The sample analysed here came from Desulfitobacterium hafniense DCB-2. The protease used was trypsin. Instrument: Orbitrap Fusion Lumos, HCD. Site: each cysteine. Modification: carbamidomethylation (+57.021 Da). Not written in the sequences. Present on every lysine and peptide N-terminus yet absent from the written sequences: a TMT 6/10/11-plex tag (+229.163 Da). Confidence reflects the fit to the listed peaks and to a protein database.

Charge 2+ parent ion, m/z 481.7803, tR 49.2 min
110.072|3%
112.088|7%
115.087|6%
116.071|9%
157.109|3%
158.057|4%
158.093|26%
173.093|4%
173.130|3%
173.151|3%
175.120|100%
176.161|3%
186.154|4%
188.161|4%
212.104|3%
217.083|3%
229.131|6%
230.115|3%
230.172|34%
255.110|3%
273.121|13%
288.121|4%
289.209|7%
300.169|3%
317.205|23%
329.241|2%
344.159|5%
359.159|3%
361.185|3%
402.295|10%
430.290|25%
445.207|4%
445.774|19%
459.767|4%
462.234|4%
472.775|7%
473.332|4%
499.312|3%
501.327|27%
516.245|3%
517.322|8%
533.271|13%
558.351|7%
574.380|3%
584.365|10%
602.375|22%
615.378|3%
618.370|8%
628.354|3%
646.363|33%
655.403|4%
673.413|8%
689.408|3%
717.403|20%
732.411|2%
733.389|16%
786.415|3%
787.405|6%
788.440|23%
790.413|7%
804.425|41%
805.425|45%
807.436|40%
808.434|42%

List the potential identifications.
SISEAAR
Confidence: 99%

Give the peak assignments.
112.09 = imm. R-NH3; 157.11 = y1-H2O; 158.09 = y1-NH3; 175.12 = y1; 217.08 = int. SE; 229.13 = y2-NH3; 230.17 = intact tag; 288.12 = int. SEA; 289.21 = a1; 300.17 = y3-NH3; 317.21 = b1; 359.16 = int. SEAA; 402.30 = a2; 430.29 = b2; 472.78 = parent-H2O^2+; 499.31 = b3-H2O; 516.25 = y5-NH3; 517.32 = b3; 533.27 = y5; 618.37 = a4; 628.35 = b4-H2O; 646.36 = b4; 689.41 = a5; 717.40 = b5; 788.44 = b6

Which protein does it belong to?
Transcriptional regulator, LysR family (Dhaf_0810, B8FWY7), residues 17 to 23.

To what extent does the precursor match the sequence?
Error in ppm: +6.7 (calculated m/z 481.7771).

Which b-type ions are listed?
b1, b2, b3, b4, b5 and b6.

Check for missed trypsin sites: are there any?
None were missed.